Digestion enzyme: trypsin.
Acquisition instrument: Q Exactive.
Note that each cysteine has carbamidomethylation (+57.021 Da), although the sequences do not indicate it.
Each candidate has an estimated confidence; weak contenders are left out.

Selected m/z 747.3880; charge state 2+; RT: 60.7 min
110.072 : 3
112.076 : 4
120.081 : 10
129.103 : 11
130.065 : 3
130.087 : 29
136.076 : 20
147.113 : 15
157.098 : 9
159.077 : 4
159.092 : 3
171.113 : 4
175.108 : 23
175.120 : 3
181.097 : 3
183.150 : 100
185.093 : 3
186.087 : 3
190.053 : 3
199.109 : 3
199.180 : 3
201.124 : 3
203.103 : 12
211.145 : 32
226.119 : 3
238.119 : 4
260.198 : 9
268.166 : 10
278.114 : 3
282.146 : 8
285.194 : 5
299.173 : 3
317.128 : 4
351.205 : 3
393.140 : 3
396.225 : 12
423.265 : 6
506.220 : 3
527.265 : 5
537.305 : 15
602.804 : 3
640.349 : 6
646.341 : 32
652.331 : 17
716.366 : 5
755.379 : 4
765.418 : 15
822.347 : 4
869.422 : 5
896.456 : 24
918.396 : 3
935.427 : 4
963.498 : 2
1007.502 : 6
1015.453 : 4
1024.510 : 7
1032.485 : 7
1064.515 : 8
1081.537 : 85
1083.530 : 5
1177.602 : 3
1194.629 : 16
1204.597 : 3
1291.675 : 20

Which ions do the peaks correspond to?
y1 +K = 147.11, y2 +L = 260.20, y3 +Y = 423.27, y4 +N = 537.31, y5 +D = 652.33, y6 +I = 765.42, y7 +M = 896.46, y8 +Q = 1024.51, y9 +G = 1081.54, y10 +I = 1194.63, y11 +P = 1291.68, y11(2+) = 646.34, b2 +TT = 203.10, y1-18 = 129.10, y1-17 = 130.09, y9-17 = 1064.52, y10-17 = 1177.60, b2-18 = 185.09, b3-18 = 282.15, a2 = 175.11, internal-IG = 171.11, internal-TP-18 = 181.10, internal-PI-28 = 183.15, internal-GQ = 186.09, internal-TP = 199.11, internal-PI = 211.15, internal-PIG = 268.17, internal-NY = 278.11, internal-IGQ = 299.17, internal-GQM = 317.13, internal-DNY = 393.14, internal-PIGQ = 396.23, internal-PIGQM = 527.27, internal-PIGQMI = 640.35, imm Y = 136.08

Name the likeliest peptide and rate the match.
TTPIGQMIDNYLK
Probability: 99%
Alternatives: none

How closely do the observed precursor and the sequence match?
The m/z should be 747.3871 in theory, so the error is +1.3 ppm.